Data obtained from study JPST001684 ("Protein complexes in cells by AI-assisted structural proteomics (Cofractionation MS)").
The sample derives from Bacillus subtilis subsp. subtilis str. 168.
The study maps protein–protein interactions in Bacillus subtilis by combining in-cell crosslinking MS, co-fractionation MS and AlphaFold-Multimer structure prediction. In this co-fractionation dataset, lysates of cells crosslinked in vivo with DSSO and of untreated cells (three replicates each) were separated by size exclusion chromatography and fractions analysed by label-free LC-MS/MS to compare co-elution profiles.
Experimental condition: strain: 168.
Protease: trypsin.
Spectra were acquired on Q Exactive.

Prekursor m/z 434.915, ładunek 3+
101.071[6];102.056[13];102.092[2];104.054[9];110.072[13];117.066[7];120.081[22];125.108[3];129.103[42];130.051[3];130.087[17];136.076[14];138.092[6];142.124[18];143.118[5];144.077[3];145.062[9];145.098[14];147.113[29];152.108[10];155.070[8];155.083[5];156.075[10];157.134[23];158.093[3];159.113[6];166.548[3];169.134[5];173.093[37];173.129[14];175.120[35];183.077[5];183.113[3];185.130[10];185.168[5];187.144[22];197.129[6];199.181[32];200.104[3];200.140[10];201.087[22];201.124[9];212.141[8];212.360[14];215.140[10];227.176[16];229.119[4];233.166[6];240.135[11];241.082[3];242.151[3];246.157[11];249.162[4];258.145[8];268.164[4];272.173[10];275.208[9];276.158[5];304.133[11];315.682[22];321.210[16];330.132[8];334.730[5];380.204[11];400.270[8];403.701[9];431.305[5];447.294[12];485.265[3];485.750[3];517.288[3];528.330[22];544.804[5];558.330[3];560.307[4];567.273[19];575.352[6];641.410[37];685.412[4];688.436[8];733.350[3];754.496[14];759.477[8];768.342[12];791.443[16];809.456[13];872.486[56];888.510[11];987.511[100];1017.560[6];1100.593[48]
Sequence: LTAEEAIQTAKK, highly likely, 90%
Bonds covered: 9 of 11; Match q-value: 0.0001; Order taken from the database: L1-T2, T9-A10
What each peak is: immonium Q at 101.071 | immonium E at 102.056 | y(1)-H2O at 129.103 | y(1)-NH3 at 130.087 | y(1) at 147.113 | a(2) at 187.144 | b(2)-H2O at 197.129 | b(2) at 215.140 | b(3)-H2O at 268.164 | y(2) at 275.208 | y(4) at 447.294 | y(10)^2+ at 544.804 | y(5)-NH3 at 558.330 | y(5) at 575.352 | y(6) at 688.436 | y(7) at 759.477 | y(8) at 888.510 | y(9) at 1017.560